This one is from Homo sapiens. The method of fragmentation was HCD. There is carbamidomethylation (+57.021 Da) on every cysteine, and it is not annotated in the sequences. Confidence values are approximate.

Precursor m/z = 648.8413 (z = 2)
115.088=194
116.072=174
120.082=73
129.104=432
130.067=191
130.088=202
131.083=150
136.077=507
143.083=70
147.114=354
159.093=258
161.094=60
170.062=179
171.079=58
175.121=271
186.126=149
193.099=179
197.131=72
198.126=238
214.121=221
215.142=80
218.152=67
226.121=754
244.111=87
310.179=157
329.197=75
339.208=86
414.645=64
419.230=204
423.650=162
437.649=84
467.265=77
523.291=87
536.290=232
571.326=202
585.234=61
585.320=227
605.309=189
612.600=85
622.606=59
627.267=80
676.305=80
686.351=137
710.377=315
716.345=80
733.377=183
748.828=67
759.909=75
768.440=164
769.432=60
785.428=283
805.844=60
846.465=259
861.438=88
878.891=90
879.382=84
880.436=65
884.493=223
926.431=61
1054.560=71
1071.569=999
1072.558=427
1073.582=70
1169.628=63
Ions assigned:
| m/z | ion |
|---|---|
| 147.11 | y1 +K |
| 218.15 | y2 +A |
| 419.23 | y4 +SN |
| 605.31 | y5 +W |
| 733.38 | y6 +Q |
| 1071.57 | y9 +PQI |
| 536.29 | y9(2+) |
| 226.12 | b2 +PQ |
| 129.10 | y1-H2O |
| 130.09 | y1-NH3 |
| 716.35 | y6-NH3 |
| 861.44 | b7-NH3 |
| 198.13 | a2 |
| 339.21 | PQI internal |
| 467.27 | QPQI internal |
| 159.09 | immonium W |
Leading candidate: PQPQIQWSNAK (confidence 99%)
Chemical formula: C58H89N17O17; Calculated monoisotopic mass: 1295.6622 Da; Mass error: +4.5 ppm; Explained intensity: 40%; Cleavages seen: 6 of 10; Protein match: Butyrophilin subfamily 3 member A2 (BTN3A2, P78410); Location: 173-183; Taxon: Homo sapiens; Order not shown by the fragments: P1-Q2, P3-I5, S8-N9